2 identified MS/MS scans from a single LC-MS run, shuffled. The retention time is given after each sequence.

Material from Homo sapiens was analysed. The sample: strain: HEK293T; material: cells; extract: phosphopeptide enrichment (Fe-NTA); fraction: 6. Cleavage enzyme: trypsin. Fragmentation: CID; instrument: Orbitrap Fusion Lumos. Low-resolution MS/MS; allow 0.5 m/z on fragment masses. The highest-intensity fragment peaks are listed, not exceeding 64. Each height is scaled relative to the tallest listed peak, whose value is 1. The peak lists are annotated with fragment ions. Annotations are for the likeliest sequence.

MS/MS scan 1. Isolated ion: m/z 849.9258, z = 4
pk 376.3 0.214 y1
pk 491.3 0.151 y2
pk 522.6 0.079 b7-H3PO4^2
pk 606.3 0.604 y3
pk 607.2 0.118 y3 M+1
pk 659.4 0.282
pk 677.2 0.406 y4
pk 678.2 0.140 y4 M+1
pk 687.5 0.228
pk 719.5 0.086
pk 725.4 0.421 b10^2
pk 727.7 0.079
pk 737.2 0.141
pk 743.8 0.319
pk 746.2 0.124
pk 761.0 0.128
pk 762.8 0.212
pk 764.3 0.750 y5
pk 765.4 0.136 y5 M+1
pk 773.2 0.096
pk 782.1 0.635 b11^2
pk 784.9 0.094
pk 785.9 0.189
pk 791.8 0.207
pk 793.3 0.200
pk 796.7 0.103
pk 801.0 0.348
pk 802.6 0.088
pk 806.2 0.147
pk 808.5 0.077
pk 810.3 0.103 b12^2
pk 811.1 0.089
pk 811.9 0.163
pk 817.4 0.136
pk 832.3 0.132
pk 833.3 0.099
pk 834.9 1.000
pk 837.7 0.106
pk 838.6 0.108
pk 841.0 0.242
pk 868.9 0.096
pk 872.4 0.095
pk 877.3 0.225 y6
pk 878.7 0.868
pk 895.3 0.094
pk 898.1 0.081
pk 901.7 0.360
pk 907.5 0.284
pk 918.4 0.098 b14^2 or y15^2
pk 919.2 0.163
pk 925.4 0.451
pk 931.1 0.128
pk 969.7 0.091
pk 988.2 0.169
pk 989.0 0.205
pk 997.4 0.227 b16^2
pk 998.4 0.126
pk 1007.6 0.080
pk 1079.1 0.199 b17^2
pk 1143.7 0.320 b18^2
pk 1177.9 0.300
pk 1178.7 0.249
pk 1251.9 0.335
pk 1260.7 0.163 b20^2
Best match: (tmt)-VLS(ph)PLRS(ph)PPLIGSESAYESFLSADDK(tmt), probability 90%
Elution time: 113.0 minutes

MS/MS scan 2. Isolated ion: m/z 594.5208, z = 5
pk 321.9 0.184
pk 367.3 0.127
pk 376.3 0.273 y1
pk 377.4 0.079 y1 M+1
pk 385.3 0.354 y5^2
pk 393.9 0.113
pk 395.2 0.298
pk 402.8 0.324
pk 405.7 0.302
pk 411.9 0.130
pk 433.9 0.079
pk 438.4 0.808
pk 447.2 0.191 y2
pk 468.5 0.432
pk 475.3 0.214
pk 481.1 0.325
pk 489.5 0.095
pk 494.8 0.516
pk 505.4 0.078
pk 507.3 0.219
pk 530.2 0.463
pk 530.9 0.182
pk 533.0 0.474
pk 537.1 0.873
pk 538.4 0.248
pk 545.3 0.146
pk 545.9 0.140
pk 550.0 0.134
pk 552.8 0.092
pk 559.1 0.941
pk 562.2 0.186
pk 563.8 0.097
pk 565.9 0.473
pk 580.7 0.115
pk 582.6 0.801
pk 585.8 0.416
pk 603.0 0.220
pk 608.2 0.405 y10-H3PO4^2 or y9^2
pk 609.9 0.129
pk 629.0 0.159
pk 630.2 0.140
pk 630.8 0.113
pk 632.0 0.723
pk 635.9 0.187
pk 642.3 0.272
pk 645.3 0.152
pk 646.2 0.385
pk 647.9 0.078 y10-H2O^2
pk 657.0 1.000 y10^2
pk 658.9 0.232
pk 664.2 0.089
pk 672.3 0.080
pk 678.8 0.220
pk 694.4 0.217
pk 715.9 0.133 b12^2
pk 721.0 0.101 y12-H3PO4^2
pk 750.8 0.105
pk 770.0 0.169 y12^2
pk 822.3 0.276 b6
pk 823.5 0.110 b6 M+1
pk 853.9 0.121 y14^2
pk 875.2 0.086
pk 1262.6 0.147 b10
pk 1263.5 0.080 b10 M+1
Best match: (tmt)-TVSFSAIEVVPAPEPPPAT(ph)PPQAK(tmt), probability 99%
Elution time: 94.6 minutes